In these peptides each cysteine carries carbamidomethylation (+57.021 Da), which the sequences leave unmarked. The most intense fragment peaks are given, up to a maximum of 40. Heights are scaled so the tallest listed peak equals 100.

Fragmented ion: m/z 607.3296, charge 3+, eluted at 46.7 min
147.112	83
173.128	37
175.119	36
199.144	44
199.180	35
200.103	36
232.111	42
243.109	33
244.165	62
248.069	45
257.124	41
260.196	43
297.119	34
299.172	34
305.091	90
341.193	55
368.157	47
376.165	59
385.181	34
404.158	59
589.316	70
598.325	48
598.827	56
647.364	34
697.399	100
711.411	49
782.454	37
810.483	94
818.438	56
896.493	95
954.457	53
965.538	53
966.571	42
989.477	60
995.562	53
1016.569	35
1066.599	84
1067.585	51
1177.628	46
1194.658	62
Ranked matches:
  AAQNAAVQAVNAHSNILK 99%
Molecular formula: C77H130N26O25
Calculated mass: 1818.9700 Da
Precursor error: -1.7 ppm
Intensity explained: 41%
Backbone bonds with an ion: 11 of 17
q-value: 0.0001
Source protein: MICOS complex subunit MIC60 (IMMT, Q16891)
Species: Homo sapiens
Observed mass: 1818.967 Da
Fragment ions: 147.112 -> y1+, 244.165 -> y4++, 257.124 -> int NAA, 260.196 -> y2+, 299.172 -> int AVQ, 368.157 -> b4-NH3+, 385.181 -> b4+, 589.316 -> y11-NH3++, 647.364 -> y12++, 711.411 -> y6+, 782.454 -> y7+, 896.493 -> y8+, 995.562 -> y9+, 1066.599 -> y10+, 1177.628 -> y11-NH3+, 1194.658 -> y11+

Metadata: Species sampled: Homo sapiens. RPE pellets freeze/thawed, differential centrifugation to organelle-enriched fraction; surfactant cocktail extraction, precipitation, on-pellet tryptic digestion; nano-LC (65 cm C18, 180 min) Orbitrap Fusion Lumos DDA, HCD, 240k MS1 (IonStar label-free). Sample details: material: retinal pigment epithelium, organelle-enriched fraction; clinical group: early AMD (Minnesota Grading System stage 2). The protein sample was treated with trypsin for digestion. Data acquired on Orbitrap Fusion Lumos.